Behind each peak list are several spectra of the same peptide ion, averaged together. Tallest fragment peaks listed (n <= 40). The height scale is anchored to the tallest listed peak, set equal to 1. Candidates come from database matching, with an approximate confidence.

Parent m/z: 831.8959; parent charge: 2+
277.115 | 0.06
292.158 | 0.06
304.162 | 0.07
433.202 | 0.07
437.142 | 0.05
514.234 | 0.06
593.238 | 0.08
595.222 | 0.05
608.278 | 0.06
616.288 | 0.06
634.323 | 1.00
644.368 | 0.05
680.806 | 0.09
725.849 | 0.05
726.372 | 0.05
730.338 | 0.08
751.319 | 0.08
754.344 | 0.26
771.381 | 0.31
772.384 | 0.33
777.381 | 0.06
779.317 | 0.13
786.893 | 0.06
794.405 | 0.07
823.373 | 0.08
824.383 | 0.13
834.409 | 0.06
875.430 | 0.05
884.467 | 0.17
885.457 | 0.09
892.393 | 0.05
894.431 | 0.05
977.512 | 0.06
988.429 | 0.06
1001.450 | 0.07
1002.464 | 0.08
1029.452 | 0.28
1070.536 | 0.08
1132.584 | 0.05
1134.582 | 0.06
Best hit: GVFEC(cam)WLHPAQYR
Certainty: very strong
Intensity explained: 64% | Order taken from the database: G1-F3, P9-R13
What each peak is: int FE (277.12) | b3 (304.16) | b4 (433.20) | int FEC(cam) (437.14) | b5 (593.24) | y5 (634.32) | a6 (751.32) | y6-NH3 (754.34) | y6 (771.38) | b6 (779.32) | precursor-NH3²⁺ (823.37) | y7 (884.47) | y7 M+1 (885.46) | b7 (892.39) | a8 (1001.45) | a8 M+1 (1002.46) | b8 (1029.45) | y8 (1070.54)

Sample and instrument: Sampled organism(s): Zea mays. Note that fragmentation was by CID.